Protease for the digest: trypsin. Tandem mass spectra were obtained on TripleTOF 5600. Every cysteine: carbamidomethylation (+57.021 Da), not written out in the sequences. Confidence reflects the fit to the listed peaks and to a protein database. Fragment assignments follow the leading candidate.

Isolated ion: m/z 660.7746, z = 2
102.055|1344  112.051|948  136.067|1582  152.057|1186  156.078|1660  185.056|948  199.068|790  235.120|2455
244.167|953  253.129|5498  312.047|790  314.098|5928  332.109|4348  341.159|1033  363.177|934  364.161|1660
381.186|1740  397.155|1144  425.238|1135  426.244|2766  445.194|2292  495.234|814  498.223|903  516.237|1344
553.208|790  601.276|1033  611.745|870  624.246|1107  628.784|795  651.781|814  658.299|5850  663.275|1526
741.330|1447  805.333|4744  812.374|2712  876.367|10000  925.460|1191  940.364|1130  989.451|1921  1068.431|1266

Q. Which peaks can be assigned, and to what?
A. 156.078 y1 +H, 253.129 y2 +P, 381.186 y3 +Q, 601.276 y5 +GY, 658.299 y6 +G, 805.333 y7 +M[Oxidation], 876.367 y8 +A, 989.451 y9 +I, 495.234 y9++, 332.109 b3 +DSE, 445.194 b4 +I, 516.237 b5 +A, 663.275 b6 +M[Oxidation], 940.364 b9 +GGY, 1068.431 b10 +Q, 235.120 y2-H2O, 363.177 y3-H2O, 364.161 y3-NH3, 741.330 y7-CH4SO, 812.374 y8-CH4SO, 925.460 y9-CH4SO, 185.056 b2-H2O, 314.098 b3-H2O, 498.223 b5-H2O, 628.784 prec-CH4SO++, 651.781 prec-H2O++, 102.055 immonium E

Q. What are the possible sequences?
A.
1. DSEIAM[Oxidation]GGYQPH - 90%

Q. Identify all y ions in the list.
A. y1, y2, y3, y5, y6, y7, y8 and y9.